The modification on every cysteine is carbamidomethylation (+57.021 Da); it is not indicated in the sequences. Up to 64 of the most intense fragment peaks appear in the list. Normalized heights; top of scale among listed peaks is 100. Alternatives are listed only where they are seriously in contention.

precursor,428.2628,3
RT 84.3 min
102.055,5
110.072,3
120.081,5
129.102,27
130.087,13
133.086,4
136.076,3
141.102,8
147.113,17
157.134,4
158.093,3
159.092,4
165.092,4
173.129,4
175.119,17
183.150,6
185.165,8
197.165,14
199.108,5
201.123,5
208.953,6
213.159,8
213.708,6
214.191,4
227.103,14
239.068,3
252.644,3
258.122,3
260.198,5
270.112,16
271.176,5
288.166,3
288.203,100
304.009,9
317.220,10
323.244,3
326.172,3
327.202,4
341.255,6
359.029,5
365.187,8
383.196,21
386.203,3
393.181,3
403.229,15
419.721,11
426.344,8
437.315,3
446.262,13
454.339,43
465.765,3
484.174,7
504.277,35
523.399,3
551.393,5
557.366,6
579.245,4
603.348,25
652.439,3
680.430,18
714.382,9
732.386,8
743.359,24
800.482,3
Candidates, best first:
#1 KIVLPEVTDLR (0.99)
Error: +0.7 ppm | Matched intensity: 56% | Cleavages seen: 8 of 10 | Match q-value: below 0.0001 | Protein's organism: Helicobacter cinaedi | Measured neutral mass: 1281.767 Da | Order not fixed by the main ion series: K1-V3
Peak labels:
102.055,5 = imm E
110.072,3 = n/a
120.081,5 = n/a
129.102,27 = n/a
130.087,13 = n/a
133.086,4 = n/a
136.076,3 = n/a
141.102,8 = n/a
147.113,17 = n/a
157.134,4 = n/a
158.093,3 = y1-NH3
159.092,4 = n/a
165.092,4 = n/a
173.129,4 = internal-VT-CO
175.119,17 = y1
183.150,6 = n/a
185.165,8 = internal-IV-CO
197.165,14 = n/a
199.108,5 = internal-PE-CO
201.123,5 = internal-VT
208.953,6 = n/a
213.159,8 = internal-IV
213.708,6 = n/a
214.191,4 = a2
227.103,14 = internal-PE
239.068,3 = n/a
252.644,3 = y4++
258.122,3 = n/a
260.198,5 = n/a
270.112,16 = n/a
271.176,5 = y2-NH3
288.166,3 = n/a
288.203,100 = y2
304.009,9 = n/a
317.220,10 = n/a
323.244,3 = b3-H2O
326.172,3 = internal-PEV
327.202,4 = n/a
341.255,6 = b3
359.029,5 = n/a
365.187,8 = n/a
383.196,21 = n/a
386.203,3 = y3-NH3
393.181,3 = n/a
403.229,15 = y3
419.721,11 = n/a
426.344,8 = a4
437.315,3 = b4-NH3
446.262,13 = n/a
454.339,43 = b4
465.765,3 = n/a
484.174,7 = n/a
504.277,35 = y4
523.399,3 = a5
551.393,5 = b5
557.366,6 = n/a
579.245,4 = n/a
603.348,25 = y5
652.439,3 = a6
680.430,18 = b6
714.382,9 = y6-H2O
732.386,8 = y6
743.359,24 = n/a
800.482,3 = n/a

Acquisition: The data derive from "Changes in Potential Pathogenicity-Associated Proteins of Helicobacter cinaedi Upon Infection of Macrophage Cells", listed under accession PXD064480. This one is from Helicobacter cinaedi CCUG 18818 = ATCC BAA-847. Sample conditions: strain: ATCC BAA-847. enzyme=trypsin. Mass spectrometer used: Q Exactive HF.